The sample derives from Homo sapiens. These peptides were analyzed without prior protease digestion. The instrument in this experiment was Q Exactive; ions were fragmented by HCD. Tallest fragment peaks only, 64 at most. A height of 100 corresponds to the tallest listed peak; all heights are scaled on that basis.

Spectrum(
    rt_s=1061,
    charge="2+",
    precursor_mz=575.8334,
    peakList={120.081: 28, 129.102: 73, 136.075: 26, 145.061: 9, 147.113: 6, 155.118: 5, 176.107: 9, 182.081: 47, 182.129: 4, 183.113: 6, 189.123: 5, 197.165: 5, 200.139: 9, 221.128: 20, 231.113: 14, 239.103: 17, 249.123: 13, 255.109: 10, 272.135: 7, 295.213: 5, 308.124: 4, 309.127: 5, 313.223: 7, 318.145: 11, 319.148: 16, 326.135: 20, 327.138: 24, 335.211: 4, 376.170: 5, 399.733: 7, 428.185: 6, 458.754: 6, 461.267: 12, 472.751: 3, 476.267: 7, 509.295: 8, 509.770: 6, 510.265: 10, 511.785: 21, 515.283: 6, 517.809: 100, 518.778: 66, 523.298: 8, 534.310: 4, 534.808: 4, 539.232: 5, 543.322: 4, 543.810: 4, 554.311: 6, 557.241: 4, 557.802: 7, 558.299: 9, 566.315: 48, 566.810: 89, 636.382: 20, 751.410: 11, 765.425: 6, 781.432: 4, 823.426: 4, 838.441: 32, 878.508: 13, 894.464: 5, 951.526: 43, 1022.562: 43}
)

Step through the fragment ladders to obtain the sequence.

The precursor at m/z 575.8334 with charge 2+ has a neutral mass of 1149.652 Da.

y series, read from the C-terminus, beginning at water plus a proton (19.018):
y1 147.113: +128.095 = K
y? 523.298: +376.185 = residues not identified by this step
y? 636.382: +113.084 = L/I
y? 751.410: +115.028 = D
y? 838.441: +87.031 = S
y? 951.526: +113.085 = L/I
y? 1022.562: +71.036 = A
From the last y ion to the intact peptide (MH+): 128.10 = K

b ladder as read from the N-terminus, with a proton (1.007) as the base:
b2 200.139: +199.132 = a gap, perhaps A + K
b3 313.223: +113.084 = L/I
b5 515.283: +202.060 = a gap, perhaps A + M, or C + V, or D + S

These steps get as far as KALSDL<376.185>K, leaving the gaps open. Read L as L or I.

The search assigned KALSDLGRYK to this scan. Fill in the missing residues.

The gap of 376.185 is GRY, calculated 376.186.
Total: 1149.651 Da calculated, 1149.652 Da from the precursor.

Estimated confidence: confident, 99%
Identified fragments: [(129.102, "y1-H2O"), (136.075, "Y immonium"), (147.113, "y1"), (182.129, "b2-H2O"), (183.113, "b2-NH3"), (200.139, "b2"), (295.213, "b3-H2O"), (313.223, "b3"), (476.267, "y8 2+"), (511.785, "y9 2+"), (515.283, "b5"), (523.298, "y4"), (636.382, "y5"), (751.410, "y6"), (838.441, "y7"), (951.526, "y8"), (1022.562, "y9")]